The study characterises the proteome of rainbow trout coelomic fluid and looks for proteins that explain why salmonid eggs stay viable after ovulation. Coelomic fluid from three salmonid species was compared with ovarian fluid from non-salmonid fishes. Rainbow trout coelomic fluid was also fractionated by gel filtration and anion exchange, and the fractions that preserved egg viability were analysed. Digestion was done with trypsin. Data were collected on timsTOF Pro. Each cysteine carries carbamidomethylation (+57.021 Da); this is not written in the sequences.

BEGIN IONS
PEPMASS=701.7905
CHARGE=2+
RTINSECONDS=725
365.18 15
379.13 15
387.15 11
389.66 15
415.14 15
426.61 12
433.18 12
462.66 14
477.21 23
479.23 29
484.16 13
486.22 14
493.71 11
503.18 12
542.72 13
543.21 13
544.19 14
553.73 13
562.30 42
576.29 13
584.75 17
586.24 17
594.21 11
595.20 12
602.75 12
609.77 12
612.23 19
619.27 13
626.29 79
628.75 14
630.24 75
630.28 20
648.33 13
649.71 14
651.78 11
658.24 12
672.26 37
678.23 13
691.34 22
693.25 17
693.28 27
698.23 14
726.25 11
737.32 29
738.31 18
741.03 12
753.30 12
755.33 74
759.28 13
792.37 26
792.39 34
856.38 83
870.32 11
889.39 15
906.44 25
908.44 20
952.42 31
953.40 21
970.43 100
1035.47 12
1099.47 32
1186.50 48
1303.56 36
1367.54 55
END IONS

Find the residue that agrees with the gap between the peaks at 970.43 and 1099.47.
With a residue mass of 129.04, glutamate (E) matches the gap of 129.04.

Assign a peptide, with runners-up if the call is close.
ESSENTEFNM[+15.9949]AK - 99%

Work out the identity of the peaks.
365.18 [y3]; 415.14 [b4-H2O]; 477.21 [y8-NH3 2+]; 479.23 [y4]; 584.75 [y10-H2O 2+]; 626.29 [y5]; 628.75 [y11-NH3 2+]; 630.24 [b6-H2O]; 691.34 [y6-CH4SO]; 693.28 [p-NH3 2+]; 737.32 [y6-H2O]; 738.31 [y6-NH3]; 755.33 [y6]; 759.28 [b7-H2O]; 856.38 [y7]; 906.44 [y8-CH4SO]; 952.42 [y8-H2O]; 953.40 [y8-NH3]; 970.43 [y8]; 1035.47 [y9-CH4SO]; 1099.47 [y9]; 1186.50 [y10]

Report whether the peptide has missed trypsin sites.
No, none.

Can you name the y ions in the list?
y3, y4, y5, y6, y7, y8, y9 and y10.